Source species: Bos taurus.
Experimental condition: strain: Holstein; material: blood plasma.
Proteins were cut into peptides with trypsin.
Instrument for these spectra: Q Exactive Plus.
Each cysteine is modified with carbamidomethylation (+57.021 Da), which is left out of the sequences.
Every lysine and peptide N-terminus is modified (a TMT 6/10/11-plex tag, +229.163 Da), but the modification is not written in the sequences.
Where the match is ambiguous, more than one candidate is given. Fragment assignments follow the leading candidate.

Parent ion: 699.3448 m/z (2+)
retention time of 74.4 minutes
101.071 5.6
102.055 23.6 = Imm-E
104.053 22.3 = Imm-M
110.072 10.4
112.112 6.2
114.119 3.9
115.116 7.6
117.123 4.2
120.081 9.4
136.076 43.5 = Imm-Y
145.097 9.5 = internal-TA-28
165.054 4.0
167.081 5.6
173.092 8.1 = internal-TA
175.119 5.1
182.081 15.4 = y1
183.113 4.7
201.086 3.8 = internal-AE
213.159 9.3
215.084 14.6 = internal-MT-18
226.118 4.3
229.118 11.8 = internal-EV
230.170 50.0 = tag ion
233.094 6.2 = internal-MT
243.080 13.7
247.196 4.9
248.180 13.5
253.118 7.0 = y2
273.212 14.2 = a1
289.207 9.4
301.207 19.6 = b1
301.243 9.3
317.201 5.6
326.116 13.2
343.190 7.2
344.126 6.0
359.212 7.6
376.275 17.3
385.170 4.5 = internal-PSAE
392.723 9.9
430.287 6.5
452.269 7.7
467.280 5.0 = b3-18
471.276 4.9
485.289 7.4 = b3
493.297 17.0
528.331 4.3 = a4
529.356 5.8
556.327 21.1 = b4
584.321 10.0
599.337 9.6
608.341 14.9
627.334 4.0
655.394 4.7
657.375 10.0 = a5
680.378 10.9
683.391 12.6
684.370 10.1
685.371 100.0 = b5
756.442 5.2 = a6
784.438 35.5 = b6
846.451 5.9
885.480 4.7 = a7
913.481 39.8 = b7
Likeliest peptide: APSAEVEMTAY (99%)
Modified residues: only the fixed ones; Theoretical neutral mass: 1396.6747 Da; Intensity explained: 60%; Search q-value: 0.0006; Neutral mass: 1396.675 Da; Cleavage: one end was not made by the enzyme; Stretches of unproven order: P2-S3, M8-T9